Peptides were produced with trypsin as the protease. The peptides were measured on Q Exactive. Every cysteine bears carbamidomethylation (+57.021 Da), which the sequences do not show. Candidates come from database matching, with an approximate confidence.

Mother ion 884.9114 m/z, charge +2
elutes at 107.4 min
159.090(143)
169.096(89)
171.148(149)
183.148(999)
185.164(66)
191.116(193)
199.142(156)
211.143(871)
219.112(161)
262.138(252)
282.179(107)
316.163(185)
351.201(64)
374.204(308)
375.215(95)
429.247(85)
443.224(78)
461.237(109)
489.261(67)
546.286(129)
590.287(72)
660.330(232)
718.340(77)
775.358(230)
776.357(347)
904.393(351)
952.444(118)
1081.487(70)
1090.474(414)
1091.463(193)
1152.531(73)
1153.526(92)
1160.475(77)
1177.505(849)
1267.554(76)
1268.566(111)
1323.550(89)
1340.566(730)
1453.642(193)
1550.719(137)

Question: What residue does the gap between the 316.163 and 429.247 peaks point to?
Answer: Here the gap is 113.084, a match for leucine or isoleucine (L/I) with its residue mass of 113.084.

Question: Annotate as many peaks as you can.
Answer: 183.148 -> internal PL-CO; 211.143 -> internal PL; 1177.505 -> y_10; 1340.566 -> y_11; 1090.474 -> y_9; 904.393 -> y_8; 776.357 -> internal PLYSWE; 374.204 -> internal PLY; 262.138 -> y_2; 660.330 -> y_6; 775.358 -> y_7; 1453.642 -> y_12; 191.116 -> a_2; 316.163 -> b_3; 219.112 -> b_2; 159.090 -> immonium W; 1550.719 -> y_13; 546.286 -> y_5; 461.237 -> internal PLYS; 282.179 -> internal APL; 169.096 -> internal AP; 1323.550 -> y_11-NH3; 429.247 -> b_4; 1160.475 -> y_10-NH3; 489.261 -> y_4

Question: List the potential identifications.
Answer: FAPLYSWEDNGNIDK
Posterior probability: 99%

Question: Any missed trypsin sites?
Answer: No site was missed.

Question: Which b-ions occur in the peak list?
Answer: b2, b3 and b4.

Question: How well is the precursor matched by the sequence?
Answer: The computed m/z is 884.9125; the error is therefore -1.2 ppm.